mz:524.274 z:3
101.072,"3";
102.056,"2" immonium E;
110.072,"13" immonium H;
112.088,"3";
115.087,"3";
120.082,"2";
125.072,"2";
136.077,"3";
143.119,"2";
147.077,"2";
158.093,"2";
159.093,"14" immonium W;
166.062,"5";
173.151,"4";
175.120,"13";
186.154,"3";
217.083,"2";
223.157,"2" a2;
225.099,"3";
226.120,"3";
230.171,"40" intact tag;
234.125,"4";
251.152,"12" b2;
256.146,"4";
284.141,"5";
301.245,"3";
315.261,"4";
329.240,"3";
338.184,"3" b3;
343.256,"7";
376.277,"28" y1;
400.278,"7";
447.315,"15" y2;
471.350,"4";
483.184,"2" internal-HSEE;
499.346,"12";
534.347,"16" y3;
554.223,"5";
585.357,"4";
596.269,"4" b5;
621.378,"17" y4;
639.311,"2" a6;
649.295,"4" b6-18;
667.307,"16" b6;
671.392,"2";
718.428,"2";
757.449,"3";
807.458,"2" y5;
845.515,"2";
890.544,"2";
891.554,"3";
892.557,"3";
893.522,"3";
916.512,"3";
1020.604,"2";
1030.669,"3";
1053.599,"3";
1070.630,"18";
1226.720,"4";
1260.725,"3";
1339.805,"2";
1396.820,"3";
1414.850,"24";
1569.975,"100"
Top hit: IHSEEAPWSSAK(tmt)
Match confidence: confident
Other contenders: none in contention
Molecular formula: C67[13C]4H108N17[15N]O22 | Calculated monoisotopic mass: 1569.7990 Da | Backbone bonds with an ion: 9 of 11 | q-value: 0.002 | Protein: Glutamine synthetase (glnA1, Q0K990) | Protein positions: 154-165 | Measured neutral mass: 1569.800 Da | Residues the ladder does not order: I1-H2

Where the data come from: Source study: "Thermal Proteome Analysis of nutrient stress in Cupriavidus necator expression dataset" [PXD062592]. The sample was prepared from Cupriavidus necator H16. Conditions of this sample: strain: H16; material: cells. Protease used: trypsin. MS/MS acquired on Q Exactive. Note that fragments of known charge are reported as if singly charged.